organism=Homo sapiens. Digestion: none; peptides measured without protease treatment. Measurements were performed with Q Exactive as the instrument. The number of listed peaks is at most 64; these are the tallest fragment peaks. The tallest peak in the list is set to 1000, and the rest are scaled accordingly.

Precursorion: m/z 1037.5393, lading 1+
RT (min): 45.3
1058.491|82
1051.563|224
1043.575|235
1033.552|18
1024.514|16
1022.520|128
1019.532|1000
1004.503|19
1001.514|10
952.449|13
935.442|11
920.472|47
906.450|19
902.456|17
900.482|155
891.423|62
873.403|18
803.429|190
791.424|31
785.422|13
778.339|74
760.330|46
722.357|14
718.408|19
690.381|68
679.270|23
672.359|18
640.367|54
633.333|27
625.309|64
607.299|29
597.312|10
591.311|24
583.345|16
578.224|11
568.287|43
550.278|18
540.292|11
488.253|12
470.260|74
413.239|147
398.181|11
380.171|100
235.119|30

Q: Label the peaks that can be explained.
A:
mz,ion
413.239,y4
470.260,y5
583.345,y6
640.367,y7
803.429,y8
900.482,y9
235.119,b2
398.181,b3
568.287,b5
625.309,b6
722.357,b7
906.450,b9
785.422,y8-H2O
550.278,b5-H2O
607.299,b6-H2O
540.292,a5
597.312,a6
1019.532,precursor-H2O
488.253,internal PYGLG

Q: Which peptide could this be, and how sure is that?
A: HPYGLGPPSL
How sure: 99%
Alternatives: none

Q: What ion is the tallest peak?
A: The peak at m/z 1019.532 comes from precursor-H2O, that is, the whole peptide after loss of water.

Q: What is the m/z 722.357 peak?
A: The peak at m/z 722.357 is the ion b7, which here means the first 7 residues (HPYGLGP), charge 1+.

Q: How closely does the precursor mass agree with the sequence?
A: A theoretical m/z of 1037.5415 puts the error at -2.1 ppm.

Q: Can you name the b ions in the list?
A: b2, b3, b5, b6, b7 and b9.